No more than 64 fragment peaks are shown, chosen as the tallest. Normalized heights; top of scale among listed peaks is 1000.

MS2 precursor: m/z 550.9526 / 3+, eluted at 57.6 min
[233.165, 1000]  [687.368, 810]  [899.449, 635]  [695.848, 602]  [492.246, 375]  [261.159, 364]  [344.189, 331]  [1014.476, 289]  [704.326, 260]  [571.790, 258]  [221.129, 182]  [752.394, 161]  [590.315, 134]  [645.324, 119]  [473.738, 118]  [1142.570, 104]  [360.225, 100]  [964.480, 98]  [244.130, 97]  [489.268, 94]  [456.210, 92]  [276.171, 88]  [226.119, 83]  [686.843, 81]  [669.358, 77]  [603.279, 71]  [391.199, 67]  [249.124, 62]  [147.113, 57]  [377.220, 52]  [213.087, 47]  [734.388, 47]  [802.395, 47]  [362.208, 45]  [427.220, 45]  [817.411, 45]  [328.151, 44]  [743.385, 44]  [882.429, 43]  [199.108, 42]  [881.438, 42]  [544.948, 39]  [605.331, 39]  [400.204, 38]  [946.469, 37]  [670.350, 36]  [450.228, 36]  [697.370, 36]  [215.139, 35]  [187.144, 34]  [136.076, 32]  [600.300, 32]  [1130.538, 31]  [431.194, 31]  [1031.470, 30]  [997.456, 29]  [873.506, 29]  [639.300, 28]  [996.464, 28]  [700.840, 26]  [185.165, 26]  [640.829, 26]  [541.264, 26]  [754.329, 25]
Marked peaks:
| m/z | ion |
|---|---|
| 147.113 | y1 |
| 360.225 | y3 |
| 489.268 | y4 |
| 590.315 | y5 |
| 687.368 | y6 |
| 344.189 | y6^2+ |
| 802.395 | y7 |
| 899.449 | y8 |
| 450.228 | y8^2+ |
| 1014.476 | y9 |
| 1142.570 | y10 |
| 571.790 | y10^2+ |
| 645.324 | y11^2+ |
| 261.159 | b2 |
| 362.208 | b3 |
| 752.394 | b6 |
| 964.480 | b8 |
| 695.848 | b12^2+ |
| 244.130 | y2-NH3 |
| 669.358 | y6-H2O |
| 881.438 | y8-H2O |
| 882.429 | y8-NH3 |
| 996.464 | y9-H2O |
| 997.456 | y9-NH3 |
| 743.385 | y13-H2O^2+ |
| 734.388 | b6-H2O |
| 946.469 | b8-H2O |
| 473.738 | b8-H2O^2+ |
| 686.843 | b12-H2O^2+ |
| 233.165 | a2 |
| 544.948 | p-H2O^3+ |
| 187.144 | int. LT-CO |
| 199.108 | int. PT |
| 213.087 | int. DP |
| 215.139 | int. LT |
| 221.129 | int. TF-CO |
| 249.124 | int. TF |
| 276.171 | int. FK |
| 328.151 | int. PTE |
| 377.220 | int. TFK |
| 391.199 | int. FKD |
| 427.220 | int. PTEV |
| 456.210 | int. KDPD |
| 492.246 | int. TFKD |
| 541.264 | int. PTEVN |
| 639.300 | int. PDPTEV |
Likeliest peptide: FLTFKDPDPTEVNK
Conf.: firm
Precursor error: +3.6 ppm | Intensity explained: 89% | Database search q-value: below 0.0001

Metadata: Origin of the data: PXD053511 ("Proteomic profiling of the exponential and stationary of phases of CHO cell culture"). The origin of the sample is Cricetulus griseus. The sample: strain: CHO-K1GS (non-antibody producing); material: cell pellet; medium: CD FortiCHO with 4 mM L-glutamine; treatment: cycloheximide before harvest; dose: 100 µg/ml for 5 min; time: 96 h (exponential phase). Proteins were cut into peptides with trypsin. Instrument: Orbitrap Eclipse, HCD.